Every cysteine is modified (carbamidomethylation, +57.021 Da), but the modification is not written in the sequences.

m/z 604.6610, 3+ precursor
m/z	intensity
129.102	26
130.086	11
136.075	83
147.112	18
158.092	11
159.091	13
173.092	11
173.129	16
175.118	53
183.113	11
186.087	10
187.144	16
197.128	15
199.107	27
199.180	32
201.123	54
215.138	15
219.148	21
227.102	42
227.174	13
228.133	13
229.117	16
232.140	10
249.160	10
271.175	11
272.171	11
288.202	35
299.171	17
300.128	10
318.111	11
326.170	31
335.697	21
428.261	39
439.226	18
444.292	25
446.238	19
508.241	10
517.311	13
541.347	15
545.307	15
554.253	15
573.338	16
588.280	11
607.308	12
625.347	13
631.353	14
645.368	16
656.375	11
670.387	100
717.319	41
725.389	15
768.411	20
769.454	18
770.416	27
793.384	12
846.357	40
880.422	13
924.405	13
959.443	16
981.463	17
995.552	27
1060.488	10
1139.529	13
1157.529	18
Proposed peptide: GQNIQLYPEVPEVLGR, near certain
Modified residues: none; Cleavages seen: 9 of 15; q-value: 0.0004; Organism: Mus musculus; Residues the ladder does not order: G1-Q2, I4-Y7, P8-E9, V13-L14
Annotation: y1 at 175.12, y2 at 232.14, y4 at 444.29, y5 at 573.34, y6 at 670.39, y6^2 at 335.70, y7 at 769.45, y9 at 995.55, b2 at 186.09, b3 at 300.13, a2 at 158.09, int. PEV at 326.17, imm(Y) at 136.08
Another precursor seems to contribute: FVQAVIPTIEYDYTR, 3+, precursor 605.65. Ions: y3 at 439.23, b4 at 446.24, b5 at 545.31, y4 at 554.25, y5 at 717.32, y6 at 846.36, y7 at 959.44, y8 at 1060.49

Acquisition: Species of origin: Mus musculus. Conditions of this sample: material: whole brain; genotype: wild type (Grb2 fl/fl control). The protease here was trypsin. Instrument and fragmentation method: Q Exactive Plus, HCD.